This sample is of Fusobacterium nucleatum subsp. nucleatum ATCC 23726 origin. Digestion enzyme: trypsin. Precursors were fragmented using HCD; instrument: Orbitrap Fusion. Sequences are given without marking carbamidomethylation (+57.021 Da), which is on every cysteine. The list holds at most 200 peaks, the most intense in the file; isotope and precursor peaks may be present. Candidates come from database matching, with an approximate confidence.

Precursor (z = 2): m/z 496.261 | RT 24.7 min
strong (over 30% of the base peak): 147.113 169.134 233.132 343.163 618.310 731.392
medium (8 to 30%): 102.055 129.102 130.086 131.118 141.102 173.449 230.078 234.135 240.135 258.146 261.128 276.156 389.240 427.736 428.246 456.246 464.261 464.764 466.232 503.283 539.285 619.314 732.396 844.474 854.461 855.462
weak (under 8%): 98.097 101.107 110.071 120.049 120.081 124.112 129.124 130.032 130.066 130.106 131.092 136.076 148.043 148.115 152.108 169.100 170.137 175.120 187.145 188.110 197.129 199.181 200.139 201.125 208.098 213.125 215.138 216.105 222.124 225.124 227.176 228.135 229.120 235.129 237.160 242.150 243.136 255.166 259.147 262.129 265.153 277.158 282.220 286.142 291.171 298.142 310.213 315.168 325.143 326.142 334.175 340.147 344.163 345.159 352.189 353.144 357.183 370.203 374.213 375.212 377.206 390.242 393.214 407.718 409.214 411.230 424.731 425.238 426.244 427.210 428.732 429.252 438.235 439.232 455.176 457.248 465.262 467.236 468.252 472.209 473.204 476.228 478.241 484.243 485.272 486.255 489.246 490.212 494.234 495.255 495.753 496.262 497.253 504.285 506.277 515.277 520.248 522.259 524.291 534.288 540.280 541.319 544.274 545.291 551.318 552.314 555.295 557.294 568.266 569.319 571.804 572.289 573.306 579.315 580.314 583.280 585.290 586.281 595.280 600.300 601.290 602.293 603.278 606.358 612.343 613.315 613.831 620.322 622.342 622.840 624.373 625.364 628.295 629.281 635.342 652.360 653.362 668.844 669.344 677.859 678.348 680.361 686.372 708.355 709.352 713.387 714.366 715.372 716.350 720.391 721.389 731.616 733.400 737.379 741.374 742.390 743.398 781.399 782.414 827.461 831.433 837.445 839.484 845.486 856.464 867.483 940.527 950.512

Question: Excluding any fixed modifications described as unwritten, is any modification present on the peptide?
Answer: Yes. Present: oxidation on M1.

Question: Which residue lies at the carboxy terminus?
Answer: Lysine (K).

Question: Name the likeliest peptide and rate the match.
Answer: M(ox)ILDNIEK
Chance of being right: 99%
Next best: none in contention

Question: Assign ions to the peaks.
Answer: 101.107 immonium K, 102.055 immonium E, 120.049 a1, 129.102 y1-H2O, 130.086 y1-NH3, 147.113 y1, 148.115 y1 M+1, 197.129 b2-CH4SO, 199.181 IL-CO internal, 200.139 NI-CO internal, 201.125 LD-CO internal, 227.176 IL internal, 228.135 NI internal, 229.120 LD internal, 230.078 DN internal, 233.132 a2, 234.135 a2 M+1, 243.136 y4-H2O(2+), 258.146 y2-H2O, 259.147 y2-H2O M+1, 261.128 b2, 262.129 b2 M+1, 276.156 y2, 277.158 y2 M+1, 310.213 b3-CH4SO, 343.163 LDN internal, 344.163 LDN internal M+1, 374.213 b3, 375.212 b3 M+1, 389.240 y3, 390.242 y3 M+1, 425.238 b4-CH4SO, 456.246 ILDN internal, 457.248 ILDN internal M+1, 464.261 precursor-CH4SO(2+), 464.764 precursor-CH4SO(2+) M+1, 465.262 precursor-CH4SO(2+) M+2, 485.272 y4-H2O, 486.255 y4-NH3, 496.262 precursor(2+), 503.283 y4, 504.285 y4 M+1, 539.285 b5-CH4SO, 600.300 y5-H2O, 601.290 y5-NH3, 602.293 y5-NH3 M+1, 603.278 b5, 618.310 y5, 619.314 y5 M+1, 620.322 y5 M+2, 713.387 y6-H2O, 714.366 y6-NH3, 715.372 y6-NH3 M+1, 731.392 y6, 732.396 y6 M+1, 733.400 y6 M+2, 827.461 y7-NH3, 844.474 y7